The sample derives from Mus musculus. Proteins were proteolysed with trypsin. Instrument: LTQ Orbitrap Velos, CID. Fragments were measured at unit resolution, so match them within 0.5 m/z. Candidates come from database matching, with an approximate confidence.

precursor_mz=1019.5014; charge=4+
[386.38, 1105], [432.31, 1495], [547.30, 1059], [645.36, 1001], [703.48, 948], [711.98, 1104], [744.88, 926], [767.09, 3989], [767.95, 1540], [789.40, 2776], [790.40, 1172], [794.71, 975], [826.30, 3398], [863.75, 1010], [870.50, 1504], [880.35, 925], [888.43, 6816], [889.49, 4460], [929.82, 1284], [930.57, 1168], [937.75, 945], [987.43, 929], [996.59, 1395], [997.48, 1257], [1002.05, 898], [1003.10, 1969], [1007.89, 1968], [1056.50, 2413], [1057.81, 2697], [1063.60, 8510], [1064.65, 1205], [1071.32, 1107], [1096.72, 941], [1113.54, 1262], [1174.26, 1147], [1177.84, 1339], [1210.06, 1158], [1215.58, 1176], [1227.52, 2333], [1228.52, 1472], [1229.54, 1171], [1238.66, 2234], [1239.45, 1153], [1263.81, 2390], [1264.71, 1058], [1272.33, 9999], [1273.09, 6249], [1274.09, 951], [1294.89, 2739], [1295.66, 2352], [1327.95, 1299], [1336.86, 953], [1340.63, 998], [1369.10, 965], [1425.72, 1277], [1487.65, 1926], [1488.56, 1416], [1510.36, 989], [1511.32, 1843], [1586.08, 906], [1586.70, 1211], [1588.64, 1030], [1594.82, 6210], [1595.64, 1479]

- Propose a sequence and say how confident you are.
  - (tmt)-SAAATSAVPAPNHQPEVFC(nem)NQIFINNEWHDAVSR (confidence 99%)

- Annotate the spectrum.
  432.31 y4, 547.30 y5 +D, 1113.54 y9, 1227.52 y10 +N, 1340.63 y11 +I, 1487.65 y12 +F, 1272.33 y20++, 1510.36 y24++, 1063.60 y26+++ +PA, 789.40 b7, 888.43 b8 +V, 1056.50 b10 +PA, 767.09 b14++, 1003.10 b18++, 1174.26 b20++ +C(nem)N, 1294.89 b22++ +QI, 870.50 b8-H2O or y7, 790.40 b7 isotope, 889.49 b8 isotope, 1228.52 y10 isotope, 1488.56 y12 isotope

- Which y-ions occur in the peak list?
  y4, y5, y9, y10, y11, y12, y20, y24 and y26.